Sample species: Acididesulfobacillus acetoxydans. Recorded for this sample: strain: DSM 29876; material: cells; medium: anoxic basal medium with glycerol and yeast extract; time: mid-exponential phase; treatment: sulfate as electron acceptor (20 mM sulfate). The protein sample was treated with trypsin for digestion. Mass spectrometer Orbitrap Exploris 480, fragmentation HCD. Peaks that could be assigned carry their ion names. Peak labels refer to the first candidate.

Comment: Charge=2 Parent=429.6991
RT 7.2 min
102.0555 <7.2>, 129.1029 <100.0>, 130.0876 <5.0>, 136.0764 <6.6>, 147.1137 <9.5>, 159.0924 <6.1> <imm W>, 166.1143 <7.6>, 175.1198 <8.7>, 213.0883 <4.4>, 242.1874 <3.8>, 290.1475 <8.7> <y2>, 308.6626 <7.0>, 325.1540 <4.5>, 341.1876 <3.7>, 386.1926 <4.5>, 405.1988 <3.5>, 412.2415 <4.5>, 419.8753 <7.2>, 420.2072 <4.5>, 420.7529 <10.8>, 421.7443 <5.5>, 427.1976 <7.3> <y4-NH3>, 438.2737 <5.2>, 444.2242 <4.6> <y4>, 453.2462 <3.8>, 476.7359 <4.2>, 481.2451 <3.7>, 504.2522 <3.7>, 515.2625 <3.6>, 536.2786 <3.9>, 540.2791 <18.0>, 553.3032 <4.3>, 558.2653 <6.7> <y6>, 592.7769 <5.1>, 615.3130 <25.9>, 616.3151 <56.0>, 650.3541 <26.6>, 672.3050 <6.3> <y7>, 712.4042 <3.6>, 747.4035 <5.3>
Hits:
1) WNGGGPRD (prob. 0.90)
Error: +6.6 ppm; Explained intensity: 9%; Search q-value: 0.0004; Protein match: Flavin prenyltransferase UbiX (ubiX, A0A8S0XBY5); Protein positions: 183-190; Neutral mass: 857.384 Da; Residues the ladder does not order: G5-P6, R7-D8